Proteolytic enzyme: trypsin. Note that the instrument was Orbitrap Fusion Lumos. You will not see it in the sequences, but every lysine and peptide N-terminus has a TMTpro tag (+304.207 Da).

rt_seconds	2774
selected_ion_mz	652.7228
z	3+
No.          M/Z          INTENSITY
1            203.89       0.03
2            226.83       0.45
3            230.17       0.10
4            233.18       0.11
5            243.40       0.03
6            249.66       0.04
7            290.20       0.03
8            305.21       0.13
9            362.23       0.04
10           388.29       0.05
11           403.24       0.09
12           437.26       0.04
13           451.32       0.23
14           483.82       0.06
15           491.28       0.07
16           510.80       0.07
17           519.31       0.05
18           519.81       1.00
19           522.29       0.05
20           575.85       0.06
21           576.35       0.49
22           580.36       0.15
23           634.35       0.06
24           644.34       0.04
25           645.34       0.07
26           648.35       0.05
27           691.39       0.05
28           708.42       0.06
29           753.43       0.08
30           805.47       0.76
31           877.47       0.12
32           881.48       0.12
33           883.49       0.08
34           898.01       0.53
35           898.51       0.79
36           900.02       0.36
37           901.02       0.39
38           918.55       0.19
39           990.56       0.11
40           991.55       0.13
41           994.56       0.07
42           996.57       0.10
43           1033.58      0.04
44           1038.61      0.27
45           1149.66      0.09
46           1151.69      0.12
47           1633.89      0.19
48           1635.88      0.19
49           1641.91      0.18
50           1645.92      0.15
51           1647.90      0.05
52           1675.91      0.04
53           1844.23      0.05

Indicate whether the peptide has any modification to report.
Negative.

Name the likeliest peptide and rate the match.
#1 GEKDIPQEK [99%]

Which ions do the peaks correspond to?
* 305.21 = tag ion
* 362.23 = b1
* 403.24 = y4++
* 451.32 = y1
* 491.28 = b2
* 510.80 = b4-H2O++
* 519.81 = b4++
* 576.35 = b5++
* 580.36 = y2
* 691.39 = y3-NH3
* 708.42 = y3
* 753.43 = b8++
* 805.47 = y4
* 918.55 = y5
* 1033.58 = y6
* 1038.61 = b4
* 1151.69 = b5

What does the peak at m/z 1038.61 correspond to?
The peak at m/z 1038.61 is the ion b4, which here means the first 4 residues (GEKD), charge 1+.

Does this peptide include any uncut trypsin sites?
1 skipped, after K3.